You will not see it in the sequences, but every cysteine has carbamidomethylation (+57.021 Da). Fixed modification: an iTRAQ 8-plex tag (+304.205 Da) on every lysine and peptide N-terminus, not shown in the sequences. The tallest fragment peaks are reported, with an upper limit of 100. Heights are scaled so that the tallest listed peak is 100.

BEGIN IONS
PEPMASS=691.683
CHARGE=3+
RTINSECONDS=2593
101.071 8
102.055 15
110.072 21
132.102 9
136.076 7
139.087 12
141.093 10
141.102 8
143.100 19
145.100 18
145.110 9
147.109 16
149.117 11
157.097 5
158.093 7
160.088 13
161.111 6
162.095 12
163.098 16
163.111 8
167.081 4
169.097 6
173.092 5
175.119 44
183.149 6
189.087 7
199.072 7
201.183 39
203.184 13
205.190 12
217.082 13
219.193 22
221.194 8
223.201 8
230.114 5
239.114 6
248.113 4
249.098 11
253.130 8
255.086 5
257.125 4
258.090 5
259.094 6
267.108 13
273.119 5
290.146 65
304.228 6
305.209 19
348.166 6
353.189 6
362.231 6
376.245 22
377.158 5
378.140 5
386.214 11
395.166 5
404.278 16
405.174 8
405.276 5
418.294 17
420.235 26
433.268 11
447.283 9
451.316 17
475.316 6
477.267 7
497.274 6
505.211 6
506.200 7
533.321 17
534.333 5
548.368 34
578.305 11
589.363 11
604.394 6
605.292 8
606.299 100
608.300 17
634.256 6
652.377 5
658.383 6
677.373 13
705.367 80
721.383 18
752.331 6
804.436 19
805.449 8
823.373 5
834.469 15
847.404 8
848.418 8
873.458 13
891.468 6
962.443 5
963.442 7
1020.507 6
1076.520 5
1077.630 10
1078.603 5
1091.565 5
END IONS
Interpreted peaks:
132.102 y1
497.274 y4
420.235 b1
477.267 b2
606.299 b3
705.367 b4
804.436 b5
891.468 b6
1020.507 b7
1091.565 b8
608.300 y5-NH3
873.458 b6-H2O
848.418 b13-H2O++
578.305 a3
677.373 a4
377.158 int QHE-H2O
395.166 int QHE
101.071 Q immonium
102.055 E immonium
110.072 H immonium
305.209 cleaved tag
Peptide candidates:
  DGEVVSEATQQQHEVL: 0.99
Backbone bonds with an ion: 10 of 15
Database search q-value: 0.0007
Source protein: Desmin (DES, P17661)
Protein positions: 455-470
Observed mass: 2072.027 Da

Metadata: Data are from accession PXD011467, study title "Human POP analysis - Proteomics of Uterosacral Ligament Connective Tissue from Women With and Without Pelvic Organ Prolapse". The sample was prepared from Homo sapiens. Sample conditions: material: uterosacral ligament connective tissue. enzyme=trypsin. Instrument for these spectra: Q Exactive.